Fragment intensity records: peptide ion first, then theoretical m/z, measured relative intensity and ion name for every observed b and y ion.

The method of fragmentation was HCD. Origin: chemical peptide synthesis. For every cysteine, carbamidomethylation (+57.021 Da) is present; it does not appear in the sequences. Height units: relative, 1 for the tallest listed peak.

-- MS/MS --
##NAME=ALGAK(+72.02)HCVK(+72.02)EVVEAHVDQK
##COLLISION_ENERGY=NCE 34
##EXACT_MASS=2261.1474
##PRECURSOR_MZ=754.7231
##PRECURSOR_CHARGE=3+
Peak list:
147.113 ... 0.250 = y1
185.128 ... 0.333 = b2
242.150 ... 0.268 = b3
275.171 ... 0.387 = y2
313.187 ... 0.106 = b4
313.666 ... 0.050 = y5 2+
349.185 ... 0.074 = y6 2+
390.198 ... 0.316 = y3
413.706 ... 0.055 = y7 2+
463.241 ... 0.199 = y8 2+
489.267 ... 0.282 = y4
512.775 ... 0.058 = y9 2+
513.303 ... 0.055 = b5
577.296 ... 0.068 = y10 2+
626.326 ... 0.492 = y5
650.362 ... 0.154 = b6
677.354 ... 0.045 = y11 2+
697.363 ... 0.506 = y6
826.405 ... 0.782 = y7
925.474 ... 1.000 = y8
1024.542 ... 0.266 = y9
1153.585 ... 0.437 = y10
1353.701 ... 0.170 = y11

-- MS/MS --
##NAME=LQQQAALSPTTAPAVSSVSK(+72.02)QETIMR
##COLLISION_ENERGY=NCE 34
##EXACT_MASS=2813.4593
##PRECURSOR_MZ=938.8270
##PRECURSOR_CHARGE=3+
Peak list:
175.119 ... 0.871 = y1
242.150 ... 0.163 = b2
306.159 ... 0.144 = y2
419.243 ... 0.178 = y3
520.291 ... 0.154 = y4
569.304 ... 0.171 = b5
649.334 ... 0.199 = y5
753.425 ... 0.209 = b7
777.392 ... 0.472 = y6
840.457 ... 0.235 = b8
939.485 ... 0.326 = y17 2+
977.508 ... 0.776 = y7
1064.541 ... 1.000 = y8
1163.609 ... 0.332 = y9
1210.643 ... 0.144 = b12
1250.641 ... 0.409 = y10
1337.673 ... 0.803 = y11
1436.741 ... 0.221 = y12
1604.831 ... 0.658 = y14

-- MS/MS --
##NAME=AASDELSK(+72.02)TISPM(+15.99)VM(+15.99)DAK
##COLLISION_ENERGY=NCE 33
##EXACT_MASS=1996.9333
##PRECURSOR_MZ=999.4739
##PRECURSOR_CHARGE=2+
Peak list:
143.081 ... 0.219 = b2
147.113 ... 0.165 = y1
218.150 ... 0.152 = y2
345.140 ... 0.215 = b4
474.183 ... 0.385 = b5
480.212 ... 0.291 = y4
579.281 ... 0.134 = y5
587.267 ... 0.271 = b6
823.369 ... 0.613 = y7
910.401 ... 1.000 = y8
1023.485 ... 0.342 = y9
1124.533 ... 0.451 = y10
1411.681 ... 0.179 = y12

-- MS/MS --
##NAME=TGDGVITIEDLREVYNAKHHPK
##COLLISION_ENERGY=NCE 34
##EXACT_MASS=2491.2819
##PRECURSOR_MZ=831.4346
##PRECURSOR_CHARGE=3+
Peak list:
147.113 ... 1.000 = y1
159.076 ... 0.105 = b2
191.116 ... 0.174 = y3 2+
244.166 ... 0.182 = y2
274.103 ... 0.093 = b3
547.299 ... 0.320 = y9 2+
646.378 ... 0.135 = y5
717.415 ... 0.167 = y6
831.458 ... 0.704 = y7
1032.055 ... 0.495 = y17 2+

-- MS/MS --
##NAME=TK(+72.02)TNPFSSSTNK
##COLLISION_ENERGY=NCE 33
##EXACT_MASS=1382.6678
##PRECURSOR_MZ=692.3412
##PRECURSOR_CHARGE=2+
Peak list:
147.113 ... 0.097 = y1
261.156 ... 0.087 = y2
302.171 ... 0.715 = b2
312.153 ... 0.050 = y6 2+
362.203 ... 0.057 = y3
403.219 ... 0.276 = b3
434.214 ... 0.039 = y8 2+
449.235 ... 0.116 = y4
517.262 ... 0.042 = b4
536.267 ... 0.137 = y5
623.299 ... 0.250 = y6
770.368 ... 0.109 = y7
867.421 ... 1.000 = y8
981.464 ... 0.304 = y9
1082.511 ... 0.863 = y10

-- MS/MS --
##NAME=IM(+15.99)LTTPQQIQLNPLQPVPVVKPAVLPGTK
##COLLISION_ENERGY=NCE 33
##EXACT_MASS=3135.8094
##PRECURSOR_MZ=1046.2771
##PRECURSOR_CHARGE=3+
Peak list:
147.113 ... 0.141 = y1
248.160 ... 0.179 = y2
261.127 ... 1.000 = b2
374.211 ... 0.223 = b3
402.235 ... 0.685 = y4
515.319 ... 0.165 = y5
603.384 ... 0.219 = y12 2+
782.477 ... 0.785 = y8
1009.640 ... 0.247 = y10
1205.762 ... 0.678 = y12
1401.883 ... 0.775 = y14
1740.078 ... 0.220 = y17

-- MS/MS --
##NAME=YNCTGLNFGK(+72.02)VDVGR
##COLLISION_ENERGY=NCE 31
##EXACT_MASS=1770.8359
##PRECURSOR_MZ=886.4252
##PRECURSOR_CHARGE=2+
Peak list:
175.119 ... 0.792 = y1
232.140 ... 0.499 = y2
278.114 ... 0.460 = b2
331.209 ... 0.522 = y3
446.236 ... 0.674 = y4
475.259 ... 0.024 = y8 2+
545.304 ... 0.288 = y5
596.213 ... 0.052 = b5
663.811 ... 0.017 = b11 2+
745.420 ... 0.086 = y6
770.859 ... 0.121 = b13 2+
799.369 ... 0.007 = b14 2+
802.442 ... 1.000 = y7
804.894 ... 0.008 = y14 2+
949.510 ... 0.632 = y8
1063.553 ... 0.833 = y9
1176.637 ... 0.355 = y10
1233.659 ... 0.712 = y11
1334.706 ... 0.435 = y12
1494.737 ... 0.107 = y13

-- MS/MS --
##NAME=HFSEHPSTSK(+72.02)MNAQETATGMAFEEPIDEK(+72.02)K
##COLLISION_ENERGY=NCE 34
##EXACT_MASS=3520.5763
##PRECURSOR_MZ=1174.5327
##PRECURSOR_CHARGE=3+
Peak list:
147.113 ... 0.122 = y1
285.135 ... 0.333 = b2
347.229 ... 0.470 = y2
476.271 ... 0.135 = y3
501.209 ... 0.141 = b4
591.298 ... 0.292 = y4
605.778 ... 0.197 = b10 2+
638.268 ... 0.431 = b5
728.320 ... 0.134 = b12 2+
735.321 ... 0.221 = b6
763.838 ... 0.164 = b13 2+
801.435 ... 1.000 = y6
1059.520 ... 0.147 = y8
1206.589 ... 0.254 = y9
1210.549 ... 0.166 = b10
1277.626 ... 0.202 = y10
1341.589 ... 0.134 = b11
1455.632 ... 0.148 = b12
1465.688 ... 0.168 = y12

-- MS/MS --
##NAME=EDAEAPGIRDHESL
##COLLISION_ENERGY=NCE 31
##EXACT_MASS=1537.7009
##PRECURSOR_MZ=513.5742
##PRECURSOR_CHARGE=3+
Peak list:
110.071 ... 0.190 = imm(H)
132.102 ... 0.094 = y1
219.134 ... 0.109 = y2
245.077 ... 0.210 = b2
316.114 ... 0.139 = b3
348.177 ... 0.062 = y3
445.157 ... 0.024 = b4
485.235 ... 0.049 = y4
512.265 ... 1.000 = y9 2+
547.783 ... 0.622 = y10 2+
596.273 ... 0.010 = b11 2+
612.304 ... 0.076 = y11 2+
647.823 ... 0.073 = y12 2+
704.310 ... 0.015 = b13 2+
705.336 ... 0.004 = y13 2+
756.363 ... 0.060 = y6
869.448 ... 0.064 = y7
926.469 ... 0.089 = y8
1023.522 ... 0.124 = y9
1094.559 ... 0.005 = y10